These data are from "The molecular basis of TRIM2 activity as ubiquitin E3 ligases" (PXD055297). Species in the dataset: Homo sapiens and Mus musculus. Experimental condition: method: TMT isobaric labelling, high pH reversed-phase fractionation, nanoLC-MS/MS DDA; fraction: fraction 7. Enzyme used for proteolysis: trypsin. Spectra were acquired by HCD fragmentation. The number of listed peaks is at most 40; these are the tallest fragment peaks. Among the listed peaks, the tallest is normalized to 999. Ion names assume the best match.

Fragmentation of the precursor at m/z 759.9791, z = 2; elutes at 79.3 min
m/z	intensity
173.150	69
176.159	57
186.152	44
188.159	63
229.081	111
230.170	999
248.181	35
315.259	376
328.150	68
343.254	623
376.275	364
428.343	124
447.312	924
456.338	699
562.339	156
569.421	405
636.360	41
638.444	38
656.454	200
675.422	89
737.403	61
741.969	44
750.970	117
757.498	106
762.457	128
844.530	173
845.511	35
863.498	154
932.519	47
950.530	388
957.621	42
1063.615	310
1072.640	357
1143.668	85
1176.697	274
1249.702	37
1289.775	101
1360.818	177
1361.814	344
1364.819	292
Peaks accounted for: 376.275: y_1, 447.312: y_2, 562.339: y_3, 675.422: y_4, 762.457: y_5, 863.498: y_6, 950.530: y_7, 1063.615: y_8, 1176.697: y_9, 343.254: b_1, 456.338: b_2, 569.421: b_3, 656.454: b_4, 757.498: b_5, 844.530: b_6, 957.621: b_7, 1072.640: b_8, 1143.668: b_9, 932.519: y_7-H2O, 638.444: b_4-H2O, 315.259: a_1, 428.343: a_2, 750.970: precursor-H2O²⁺, 230.170: tag ion
Best match: (tmt)-LLLSTSLDAK(tmt)
Match probability: 0.99
Also possible: none in contention
Calculated monoisotopic mass: 1517.9434 Da
Precursor error: +0.1 ppm
Bond coverage: 9 of 9
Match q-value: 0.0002
Measured neutral mass: 1517.944 Da
Residues the ladder does not order: none